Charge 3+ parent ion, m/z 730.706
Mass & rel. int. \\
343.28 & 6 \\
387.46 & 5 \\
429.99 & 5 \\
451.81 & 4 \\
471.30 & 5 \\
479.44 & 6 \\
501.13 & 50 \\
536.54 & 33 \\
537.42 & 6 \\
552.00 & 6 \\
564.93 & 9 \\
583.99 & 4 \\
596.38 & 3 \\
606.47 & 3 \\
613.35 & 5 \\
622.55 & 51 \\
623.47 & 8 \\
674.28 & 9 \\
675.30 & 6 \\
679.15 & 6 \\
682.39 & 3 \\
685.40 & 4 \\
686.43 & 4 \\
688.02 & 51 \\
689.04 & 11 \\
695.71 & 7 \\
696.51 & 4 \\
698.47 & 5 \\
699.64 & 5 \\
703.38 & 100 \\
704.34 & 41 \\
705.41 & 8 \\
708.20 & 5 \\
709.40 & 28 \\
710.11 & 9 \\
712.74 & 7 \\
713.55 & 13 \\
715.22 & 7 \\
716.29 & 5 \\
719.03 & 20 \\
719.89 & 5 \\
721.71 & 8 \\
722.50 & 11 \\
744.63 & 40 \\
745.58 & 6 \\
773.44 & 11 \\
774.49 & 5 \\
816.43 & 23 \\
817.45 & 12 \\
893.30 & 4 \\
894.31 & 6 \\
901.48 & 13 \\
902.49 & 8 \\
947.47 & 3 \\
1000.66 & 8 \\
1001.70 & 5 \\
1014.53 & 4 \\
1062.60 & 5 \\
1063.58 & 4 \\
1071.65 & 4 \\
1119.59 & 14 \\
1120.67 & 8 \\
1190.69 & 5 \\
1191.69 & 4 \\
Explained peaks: 703.38 -> y6+, 816.43 -> y7+ +L, 947.47 -> y8+ +M, 1062.60 -> y9+ +D, 1119.59 -> y10+ +G, 1190.69 -> y11+ +A, 709.40 -> y13++ +QV, 674.28 -> b5+, 773.44 -> b6+ +V, 901.48 -> b7+ +Q, 1000.66 -> b8+ +V, 1071.65 -> b9+ +A, 536.54 -> b9++, 564.93 -> b10++ +G, 622.55 -> b11++ +D, 688.02 -> b12++ +M, 744.63 -> b13++ +L, 685.40 -> y6-H2O+, 704.34 -> y6+ M+1, 774.49 -> b6+ M+1, 817.45 -> y7+ M+1, 902.49 -> b7+ M+1, 1001.70 -> b8+ M+1, 1063.58 -> y9+ M+1, 1120.67 -> y10+ M+1, 1191.69 -> y11+ M+1
Best hit: [+229.1629]-STGAQVQVAGDMLPNSTER
Reliability: 99%
PTMs: a TMT 6/10/11-plex tag on the N-terminus | Chemical formula: C87[13C]4H153N26[15N]O33S | Intensity explained: 63% | Bonds covered: 9 of 18 | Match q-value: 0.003 | Specificity: one end was not made by the enzyme

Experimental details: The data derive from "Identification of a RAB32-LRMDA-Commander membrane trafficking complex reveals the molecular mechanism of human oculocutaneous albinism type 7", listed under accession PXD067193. The material is from Homo sapiens. Experimental condition: material: GFP-trap pulldown from cultured cells; treatment: GFP-trap pull-down; method: TMT 10plex, high-pH fractionated, SPS-MS3, Proteome Discoverer result file. Peptides were produced with trypsin as the protease. Fragmentation used: CID. The fragment scans are low resolution (about ±0.5 m/z).